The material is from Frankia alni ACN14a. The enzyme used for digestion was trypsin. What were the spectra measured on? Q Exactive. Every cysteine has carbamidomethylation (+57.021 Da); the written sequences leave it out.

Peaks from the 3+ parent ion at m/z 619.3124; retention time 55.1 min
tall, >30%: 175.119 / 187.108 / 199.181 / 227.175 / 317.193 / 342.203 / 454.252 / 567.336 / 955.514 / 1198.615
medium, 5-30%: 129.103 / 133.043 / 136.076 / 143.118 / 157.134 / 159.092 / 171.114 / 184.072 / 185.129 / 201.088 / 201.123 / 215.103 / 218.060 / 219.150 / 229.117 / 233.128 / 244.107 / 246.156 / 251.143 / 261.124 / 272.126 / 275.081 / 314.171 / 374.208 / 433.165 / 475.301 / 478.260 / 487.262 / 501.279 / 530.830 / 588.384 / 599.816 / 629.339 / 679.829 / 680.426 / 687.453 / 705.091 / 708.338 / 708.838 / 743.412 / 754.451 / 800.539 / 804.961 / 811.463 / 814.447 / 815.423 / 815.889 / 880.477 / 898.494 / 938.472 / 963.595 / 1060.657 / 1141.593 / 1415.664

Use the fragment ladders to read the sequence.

Precursor m/z = 619.3124, charge = 3+, neutral mass = 1854.915 Da.

Take water plus a proton (19.018) as the start and read the y series from the C-terminus:
y1 175.119: +156.101 = R
y2 246.156: +71.037 = A
y3 317.193: +71.037 = A
y4 454.252: +137.059 = H
y5 567.336: +113.084 = L/I
y6 680.426: +113.090 = L/I
y7 811.463: +131.037 = M
y8 898.494: +87.031 = S
y9 955.514: +57.020 = G
y10 1141.593: +186.079 = W
y11 1198.615: +57.022 = G
y13 1415.664: +217.049 = tentatively C(+57.02) + G, order unknown
Difference between MH+ and the last y ion: 440.26 = a gap, left open

b series | from N-terminus | start H+ (1.007):
b2 227.175: +226.168 = a mass that would fit L/I + L/I
b3 342.203: +115.028 = D

b 342.203 plus y 1415.664 differs from the neutral mass plus two protons by 99.06 = V

Partial sequence: [226.168 Da]DV[217.049 Da]GWGSMLLHAAR. Leu and Ile weigh the same, so both are written L.

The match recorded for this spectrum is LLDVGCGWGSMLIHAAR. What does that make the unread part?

Gap 226.168 -> LL (226.168)
Gap 217.049 -> GC[+57.0215] (217.052)
Whole peptide: calculated 1854.923 Da, measured 1854.915.

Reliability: 99%
Identified fragments: {"175.119": "y1 +R", "246.156": "y2 +A", "317.193": "y3 +A", "454.252": "y4 +H", "567.336": "y5 +I", "680.426": "y6 +L", "811.463": "y7 +M", "898.494": "y8 +S", "955.514": "y9 +G", "478.260": "y9 2+", "1141.593": "y10 +W", "1198.615": "y11 +G", "599.816": "y11 2+", "679.829": "y12 2+ +C", "1415.664": "y13 +G", "708.338": "y13 2+", "227.175": "b2 +LL", "342.203": "b3 +D", "880.477": "y8-H2O", "199.181": "a2", "187.108": "int(DV-CO)", "201.123": "int(LD-CO)", "215.103": "int(DV)", "218.060": "int(GC)", "229.117": "int(LD)", "244.107": "int(GW)", "272.126": "int(DVG)", "275.081": "int(GCG)", "133.043": "imm C(cam)", "159.092": "imm W", "708.838": "y13 2+ isotope"}